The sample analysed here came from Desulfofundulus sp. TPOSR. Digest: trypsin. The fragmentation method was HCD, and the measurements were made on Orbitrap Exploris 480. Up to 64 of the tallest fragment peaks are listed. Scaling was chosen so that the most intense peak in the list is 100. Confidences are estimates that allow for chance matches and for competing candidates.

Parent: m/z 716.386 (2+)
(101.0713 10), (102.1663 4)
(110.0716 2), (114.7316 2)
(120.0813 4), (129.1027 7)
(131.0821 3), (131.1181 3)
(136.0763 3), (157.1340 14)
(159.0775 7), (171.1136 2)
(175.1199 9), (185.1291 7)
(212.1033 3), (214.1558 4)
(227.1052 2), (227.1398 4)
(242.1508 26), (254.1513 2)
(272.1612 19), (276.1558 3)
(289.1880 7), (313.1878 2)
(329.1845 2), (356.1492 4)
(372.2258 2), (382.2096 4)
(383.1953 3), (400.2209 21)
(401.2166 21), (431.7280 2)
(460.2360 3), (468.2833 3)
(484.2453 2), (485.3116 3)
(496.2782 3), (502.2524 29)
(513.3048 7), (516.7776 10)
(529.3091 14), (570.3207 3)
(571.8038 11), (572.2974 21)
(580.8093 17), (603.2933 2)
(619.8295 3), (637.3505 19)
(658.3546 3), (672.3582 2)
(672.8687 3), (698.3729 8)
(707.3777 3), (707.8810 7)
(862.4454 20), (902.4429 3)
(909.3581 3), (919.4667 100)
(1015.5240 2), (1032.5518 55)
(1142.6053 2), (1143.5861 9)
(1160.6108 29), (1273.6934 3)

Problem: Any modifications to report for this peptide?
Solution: No modifications to list.

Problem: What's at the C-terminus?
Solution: R, arginine.

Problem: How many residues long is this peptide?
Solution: It has 13 residues.

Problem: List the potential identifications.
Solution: {"SAIQLGFGEKPER": "almost certain, 99%"}

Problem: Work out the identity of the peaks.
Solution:
* 175.1199 = y1
* 401.2166 = y3
* 529.3091 = y4
* 658.3546 = y5
* 862.4454 = y7
* 431.7280 = y7++
* 919.4667 = y8
* 460.2360 = y8++
* 1032.5518 = y9
* 516.7776 = y9++
* 1160.6108 = y10
* 580.8093 = y10++
* 1273.6934 = y11
* 637.3505 = y11++
* 672.8687 = y12++
* 159.0775 = b2
* 272.1612 = b3
* 400.2209 = b4
* 513.3048 = b5
* 902.4429 = y8-NH3
* 1015.5240 = y9-NH3
* 1142.6053 = y10-H2O
* 1143.5861 = y10-NH3
* 571.8038 = y10-H2O++
* 572.2974 = y10-NH3++
* 254.1513 = b3-H2O
* 382.2096 = b4-H2O
* 383.1953 = b4-NH3
* 496.2782 = b5-NH3
* 131.0821 = a2
* 372.2258 = a4
* 485.3116 = a5
* 707.3777 = p-H2O++
* 157.1340 = int(AI-CO)
* 171.1136 = int(LG)
* 185.1291 = int(AI)
* 214.1558 = int(IQ-CO)
* 227.1052 = int(PE)
* 242.1508 = int(IQ)
* 313.1878 = int(AIQ)
* 484.2453 = int(EKPE)
* 101.0713 = imm(Q)
* 120.0813 = imm(F)

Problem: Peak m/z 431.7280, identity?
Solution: m/z 431.7280 is identified as y7++, representing the last 7 residues (FGEKPER), charge 2+.

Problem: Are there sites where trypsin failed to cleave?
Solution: No missed sites.

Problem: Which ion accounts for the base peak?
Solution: m/z 919.4667 is assigned as y8, that is, the last 8 residues (GFGEKPER), charge 1+.